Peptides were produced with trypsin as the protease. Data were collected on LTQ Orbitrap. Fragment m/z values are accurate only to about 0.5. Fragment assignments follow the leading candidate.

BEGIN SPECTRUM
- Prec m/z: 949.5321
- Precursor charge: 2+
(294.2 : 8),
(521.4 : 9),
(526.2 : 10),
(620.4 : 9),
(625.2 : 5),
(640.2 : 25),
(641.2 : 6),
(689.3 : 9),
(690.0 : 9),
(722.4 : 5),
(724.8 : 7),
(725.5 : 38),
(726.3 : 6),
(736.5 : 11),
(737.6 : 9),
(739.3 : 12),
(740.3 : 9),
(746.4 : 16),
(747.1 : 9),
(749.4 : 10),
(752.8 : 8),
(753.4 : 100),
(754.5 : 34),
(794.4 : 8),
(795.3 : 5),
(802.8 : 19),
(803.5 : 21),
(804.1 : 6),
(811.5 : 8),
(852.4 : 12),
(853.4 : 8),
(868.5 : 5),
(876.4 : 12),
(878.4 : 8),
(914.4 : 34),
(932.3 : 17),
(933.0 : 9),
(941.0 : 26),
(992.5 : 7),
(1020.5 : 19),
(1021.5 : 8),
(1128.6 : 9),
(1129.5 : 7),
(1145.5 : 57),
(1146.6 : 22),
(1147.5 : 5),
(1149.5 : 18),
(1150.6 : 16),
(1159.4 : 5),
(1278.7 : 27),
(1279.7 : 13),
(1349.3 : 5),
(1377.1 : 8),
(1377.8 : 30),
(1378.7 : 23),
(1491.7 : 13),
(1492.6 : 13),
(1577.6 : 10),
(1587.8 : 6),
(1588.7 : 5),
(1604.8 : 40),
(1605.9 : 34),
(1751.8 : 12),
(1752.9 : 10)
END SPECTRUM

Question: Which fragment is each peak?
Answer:
y2	294.2
y4	521.4
y5	620.4
y6	749.4
y7	878.4
y10	1145.5
b5	526.2
b6	640.2
b7	753.4
b10	1020.5
b11	1149.5
b12	1278.7
b13	1377.8
b14	1491.7
b14²⁺	746.4
b15	1604.8
b15²⁺	802.8
b16	1751.8
b16²⁺	876.4
y10-NH3	1128.6
b7-NH3	736.5
b15-NH3	1587.8
a7	725.5
a10	992.5
b6 isotope	641.2
b7 isotope	754.5
b10 isotope	1021.5
y10-NH3 isotope	1129.5
y10 isotope	1146.6
b11 isotope	1150.6
b12 isotope	1279.7
b13 isotope	1378.7
b14 isotope	1492.6
b15-NH3 isotope	1588.7
b15 isotope	1605.9
b16 isotope	1752.9

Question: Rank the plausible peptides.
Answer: {"RVGVNNIPGIEEVNIFK": 0.99}

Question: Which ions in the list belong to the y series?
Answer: y2, y4, y5, y6, y7 and y10.

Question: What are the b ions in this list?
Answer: b5, b6, b7, b10, b11, b12, b13, b14, b15 and b16.

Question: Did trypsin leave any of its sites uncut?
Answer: Missed cleavage count: 1; located after R1.

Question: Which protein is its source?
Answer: Nascent polypeptide-associated complex subunit beta (OsJ_09122, A3ADC2), residues 485 to 501; it is shared, with other genes numbering 2.